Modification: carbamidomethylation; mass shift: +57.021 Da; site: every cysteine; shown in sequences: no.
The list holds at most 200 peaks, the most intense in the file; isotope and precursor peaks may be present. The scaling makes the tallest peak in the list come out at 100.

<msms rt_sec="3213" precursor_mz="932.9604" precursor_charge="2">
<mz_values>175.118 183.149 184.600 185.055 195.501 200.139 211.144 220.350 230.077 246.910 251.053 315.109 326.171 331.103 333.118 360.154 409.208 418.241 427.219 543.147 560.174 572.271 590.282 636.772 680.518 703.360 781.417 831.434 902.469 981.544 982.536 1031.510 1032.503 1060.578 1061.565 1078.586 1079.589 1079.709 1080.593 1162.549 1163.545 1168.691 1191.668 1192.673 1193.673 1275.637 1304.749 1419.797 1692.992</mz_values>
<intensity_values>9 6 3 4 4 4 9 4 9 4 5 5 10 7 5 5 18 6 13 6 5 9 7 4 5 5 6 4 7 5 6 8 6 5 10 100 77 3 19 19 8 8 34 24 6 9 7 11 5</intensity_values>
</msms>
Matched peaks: 175.118 y(1), 831.434 y(9), 902.469 y(10), 1031.510 y(11), 1162.549 y(12), 1275.637 y(13), 211.144 b(2), 326.171 b(3), 427.219 b(4), 590.282 b(5), 703.360 b(6), 409.208 b(4)-18, 572.271 b(5)-18, 183.149 a(2), 1163.545 y(12)+i
Peptide call: [Delta:H(2)C(2)]-LADTYLMEAEALGGTGAR
How sure: 85%
Also possible: nothing close
Calculated monoisotopic mass: 1863.9037 Da
Mass error: +1.4 ppm
Intensity explained: 25%
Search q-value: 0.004
From protein: RagB/SusD domain protein (Fjoh_1561, A5FJL9)
Residues the ladder does not order: L1-A2, E10-A17

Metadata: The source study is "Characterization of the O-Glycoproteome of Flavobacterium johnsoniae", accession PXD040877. The sample was prepared from Flavobacterium johnsoniae UW101. Recorded for this sample: strain: UW101; extract: SDS-PAGE gel bands, trypsin digest. Proteins were subjected to digestion with trypsin. Acquisition was done on Orbitrap Fusion Lumos.